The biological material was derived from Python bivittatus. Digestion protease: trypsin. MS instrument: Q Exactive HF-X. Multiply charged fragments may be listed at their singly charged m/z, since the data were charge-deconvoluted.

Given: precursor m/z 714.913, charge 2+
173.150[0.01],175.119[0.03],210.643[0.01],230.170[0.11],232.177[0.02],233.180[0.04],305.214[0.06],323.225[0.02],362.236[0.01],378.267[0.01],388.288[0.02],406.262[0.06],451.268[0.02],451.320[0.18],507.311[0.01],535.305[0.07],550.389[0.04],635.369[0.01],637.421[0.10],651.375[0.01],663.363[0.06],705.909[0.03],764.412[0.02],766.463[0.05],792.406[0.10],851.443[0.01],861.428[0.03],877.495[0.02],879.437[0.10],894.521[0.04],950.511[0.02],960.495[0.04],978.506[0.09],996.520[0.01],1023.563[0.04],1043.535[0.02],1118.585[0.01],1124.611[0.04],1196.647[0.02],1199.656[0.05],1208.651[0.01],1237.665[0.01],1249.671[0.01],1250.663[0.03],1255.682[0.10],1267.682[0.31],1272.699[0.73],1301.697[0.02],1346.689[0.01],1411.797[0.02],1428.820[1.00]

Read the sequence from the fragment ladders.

Precursor (2+) at m/z 714.913: neutral mass 1427.811 Da.

y ladder (C-terminus first), start = water + proton (19.018):
y1 451.320: +432.302 = K(+304.21)
y2 550.389: +99.069 = V
y3 637.421: +87.032 = S
y4 766.463: +129.042 = E
y5 894.521: +128.058 = Q
y6 1023.563: +129.042 = E
From the end of the y ladder to the whole peptide (MH+): 405.26 = T with the terminal +304.21

Beginning at a proton (1.007), read the b ions from the N-terminus:
b1 406.262: +405.255 = T with the terminal +304.21
b2 535.305: +129.043 = E
b3 663.363: +128.058 = Q
b4 792.406: +129.043 = E
b5 879.437: +87.031 = S
b6 978.506: +99.069 = V
Spacing between the final b ion and MH+ minus water: 432.30 = K(+304.21)

The match is the peptide [TMTpro]-TEQESVK[TMTpro]. Its calculated mass is 1427.812 Da.

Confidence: 99%
Assigned peaks: 1428.820 -> prec | 451.320 -> y1 | 637.421 -> y3 | 879.437 -> b5 | 792.406 -> b4 | 978.506 -> b6 | 535.305 -> b2 | 406.262 -> b1 | 305.214 -> tag ion | 663.363 -> b3 | 766.463 -> y4 | 550.389 -> y2 | 960.495 -> b6-H2O | 1023.563 -> y6 | 894.521 -> y5 | 705.909 -> prec-H2O^2 | 861.428 -> b5-H2O | 950.511 -> a6 | 764.412 -> a4 | 877.495 -> y5-NH3 | 851.443 -> a5 | 378.267 -> a1 | 635.369 -> a3 | 507.311 -> a2